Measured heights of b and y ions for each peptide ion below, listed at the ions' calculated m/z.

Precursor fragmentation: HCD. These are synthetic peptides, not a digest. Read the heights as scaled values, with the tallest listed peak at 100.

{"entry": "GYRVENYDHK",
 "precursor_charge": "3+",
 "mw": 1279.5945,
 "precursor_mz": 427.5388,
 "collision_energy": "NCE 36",
 "data": [[142.5895, 6, "y2 2+"], [147.1128, 16, "y1"], [189.1002, 15, "b3 2+"], [221.0921, 9, "b2"], [281.6346, 5, "y4 2+"], [284.1717, 65, "y2"], [377.1932, 100, "b3"], [399.1987, 24, "y3"], [476.2616, 22, "b4"], [530.7621, 2, "y8 2+"], [562.2620, 22, "y4"], [605.3042, 37, "b5"], [676.3049, 7, "y5"], [719.3471, 23, "b6"], [805.3475, 1, "y6"], [997.4374, 3, "b8"]]}

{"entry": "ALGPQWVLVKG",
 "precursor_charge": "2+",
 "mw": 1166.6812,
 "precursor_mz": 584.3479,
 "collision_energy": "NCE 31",
 "data": [[185.1284, 50, "b2"], [204.1343, 100, "y2"], [242.1499, 14, "b3"], [303.2027, 24, "y3"], [415.2502, 4, "y7 2+"], [416.2867, 31, "y4"], [463.7766, 89, "y8 2+"], [467.2613, 3, "b5"], [492.2873, 45, "y9 2+"], [515.3552, 26, "y5"], [548.8293, 13, "y10 2+"], [701.4344, 46, "y6"], [829.4930, 19, "y7"], [865.4930, 10, "b8"], [926.5458, 17, "y8"], [964.5615, 6, "b9"], [983.5673, 77, "y9"]]}

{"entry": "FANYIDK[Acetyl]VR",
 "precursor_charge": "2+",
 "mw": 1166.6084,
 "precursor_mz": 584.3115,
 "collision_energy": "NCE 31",
 "data": [[175.1190, 11, "y1"], [219.1128, 38, "b2"], [274.1874, 8, "y2"], [333.1557, 26, "b3"], [418.2372, 3, "y6 2+"], [444.2929, 25, "y3"], [496.2191, 8, "b4"], [559.3198, 79, "y4"], [672.4039, 100, "y5"], [835.4672, 55, "y6"], [949.5101, 83, "y7"], [1020.5472, 24, "y8"]]}

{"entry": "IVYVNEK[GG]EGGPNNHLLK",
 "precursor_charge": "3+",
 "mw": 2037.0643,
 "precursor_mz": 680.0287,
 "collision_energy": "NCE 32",
 "data": [[147.1128, 42, "y1"], [213.1598, 86, "b2"], [260.1969, 24, "y2"], [373.2809, 22, "y3"], [376.2231, 13, "b3"], [418.2429, 8, "y7 2+"], [510.3398, 16, "y4"], [660.8546, 20, "y11 2+"], [725.3759, 22, "y12 2+"], [764.8732, 11, "b13 2+"], [782.3973, 60, "y13 2+"], [831.9315, 34, "y14 2+"], [835.4785, 33, "y7"], [892.4999, 29, "y8"], [913.4632, 59, "y15 2+"], [949.5214, 100, "y9"], [962.9974, 13, "y16 2+"], [1078.5640, 61, "y10"], [1320.7019, 22, "y11"], [1563.7874, 9, "y13"]]}

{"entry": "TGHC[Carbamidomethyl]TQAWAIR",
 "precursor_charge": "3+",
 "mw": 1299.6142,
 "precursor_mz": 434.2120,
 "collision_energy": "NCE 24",
 "data": [[159.0764, 19, "b2"], [175.1190, 23, "y1"], [273.1634, 9, "y4 2+"], [288.2030, 27, "y2"], [296.1353, 8, "b3"], [343.1398, 9, "b6 2+"], [359.2401, 100, "y3"], [378.6583, 6, "b7 2+"], [456.1660, 5, "b4"], [545.3195, 84, "y4"], [557.2137, 9, "b5"], [616.3566, 73, "y5"], [685.2722, 11, "b6"], [756.3093, 26, "b7"]]}

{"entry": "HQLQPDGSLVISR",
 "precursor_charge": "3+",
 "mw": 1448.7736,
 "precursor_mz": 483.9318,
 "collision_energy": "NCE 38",
 "data": [[175.1190, 32, "y1"], [237.6554, 1, "y4 2+"], [254.1373, 3, "b4 2+"], [262.1510, 27, "y2"], [266.1248, 65, "b2"], [375.2350, 81, "y3"], [379.2088, 40, "b3"], [474.3035, 100, "y4"], [507.2674, 64, "b4"], [587.3875, 32, "y5"], [674.4196, 9, "y6"], [719.3471, 3, "b6"], [731.4410, 37, "y7"], [776.3686, 4, "b7"], [846.4680, 18, "y8"], [863.4006, 6, "b8"], [943.5208, 8, "y9"], [976.4847, 2, "b9"]]}

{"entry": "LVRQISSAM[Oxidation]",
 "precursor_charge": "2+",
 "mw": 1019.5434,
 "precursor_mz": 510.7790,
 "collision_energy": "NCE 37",
 "data": [[166.0532, 100, "y1"], [213.1598, 3, "b2"], [237.0903, 28, "y2"], [324.1224, 4, "y3"], [369.2609, 16, "b3"], [411.1544, 2, "y4"], [497.3195, 17, "b4"], [610.4035, 14, "b5"], [697.4355, 14, "b6"], [784.4676, 22, "b7"], [808.3982, 5, "y7"], [855.5047, 17, "b8"], [907.4666, 2, "y8"]]}

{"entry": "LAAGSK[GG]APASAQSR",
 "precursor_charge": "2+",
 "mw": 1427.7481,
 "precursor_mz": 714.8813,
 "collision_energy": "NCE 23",
 "data": [[175.1190, 2, "y1"], [185.1284, 4, "b2"], [256.1656, 3, "b3"], [262.1510, 6, "y2"], [313.1870, 3, "b4"], [390.2096, 5, "y3"], [400.2191, 4, "b5"], [461.2467, 5, "y4"], [515.2755, 3, "y9 2+"], [548.2787, 8, "y5"], [558.7914, 7, "y10 2+"], [587.3022, 33, "y11 2+"], [619.3158, 3, "y6"], [622.8207, 68, "y12 2+"], [642.3569, 25, "b6"], [658.3393, 18, "y13 2+"], [713.3940, 65, "b7"], [716.3686, 100, "y7"], [787.4057, 47, "y8"], [881.4839, 6, "b9"], [968.5160, 4, "b10"], [1029.5436, 11, "y9"], [1039.5531, 4, "b11"], [1116.5756, 5, "y10"], [1167.6117, 3, "b12"], [1173.5970, 6, "y11"], [1244.6342, 3, "y12"], [1254.6437, 2, "b13"]]}

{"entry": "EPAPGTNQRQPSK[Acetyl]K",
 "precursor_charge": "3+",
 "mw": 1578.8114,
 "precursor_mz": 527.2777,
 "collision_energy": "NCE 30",
 "data": [[147.1128, 1, "y1"], [393.2350, 1, "y6 2+"], [457.2643, 3, "y7 2+"], [501.3031, 6, "y4"], [514.2858, 9, "y8 2+"], [564.8096, 10, "y9 2+"], [593.3204, 45, "y10 2+"], [641.8467, 100, "y11 2+"], [677.3653, 39, "y12 2+"]]}

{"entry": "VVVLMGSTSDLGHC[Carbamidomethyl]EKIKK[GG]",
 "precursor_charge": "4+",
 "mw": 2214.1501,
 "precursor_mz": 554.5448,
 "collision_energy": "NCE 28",
 "data": [[199.1441, 51, "b2"], [261.1557, 8, "y1"], [298.2125, 15, "b3"], [389.2507, 7, "y2"], [411.2966, 4, "b4"], [460.2551, 2, "y6 2+"], [476.9136, 2, "y11 3+"], [502.3347, 2, "y3"], [510.5962, 3, "y12 3+"], [528.7845, 4, "y7 2+"], [539.6069, 3, "y13 3+"], [542.3371, 1, "b5"], [557.2953, 10, "y8 2+"], [558.6140, 6, "y14 3+"], [602.2942, 22, "y15 3+"], [613.8373, 11, "y9 2+"], [639.9889, 9, "y16 3+"], [671.3508, 11, "y10 2+"], [673.0117, 6, "y17 3+"], [714.8668, 23, "y11 2+"], [759.4723, 1, "y5"], [765.3907, 22, "y12 2+"], [808.9067, 18, "y13 2+"], [837.4174, 100, "y14 2+"], [902.9377, 83, "y15 2+"], [919.5030, 3, "y6"], [959.4797, 12, "y16 2+"], [1113.5834, 2, "y8"]]}

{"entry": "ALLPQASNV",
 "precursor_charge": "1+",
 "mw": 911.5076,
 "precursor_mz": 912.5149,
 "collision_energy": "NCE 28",
 "data": [[185.1284, 2, "b2"], [298.2125, 2, "b3"], [390.1983, 2, "y4"], [518.2569, 1, "y5"], [523.3239, 3, "b5"], [594.3610, 10, "b6"], [615.3097, 100, "y6"], [681.3930, 4, "b7"], [728.3937, 12, "y7"], [795.4359, 2, "b8"]]}

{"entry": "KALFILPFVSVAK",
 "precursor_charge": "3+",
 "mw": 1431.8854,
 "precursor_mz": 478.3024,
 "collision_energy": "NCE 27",
 "data": [[147.1128, 2, "y1"], [218.1499, 3, "y2"], [313.2234, 5, "b3"], [317.2183, 2, "y3"], [343.7336, 1, "b6 2+"], [374.2236, 83, "y7 2+"], [404.2504, 11, "y4"], [430.7657, 4, "y8 2+"], [460.2918, 19, "b4"], [503.3188, 18, "y5"], [573.3759, 100, "b5"], [650.3872, 17, "y6"], [686.4600, 26, "b6"], [747.4399, 82, "y7"], [860.5240, 2, "y8"], [930.5811, 2, "b8"]]}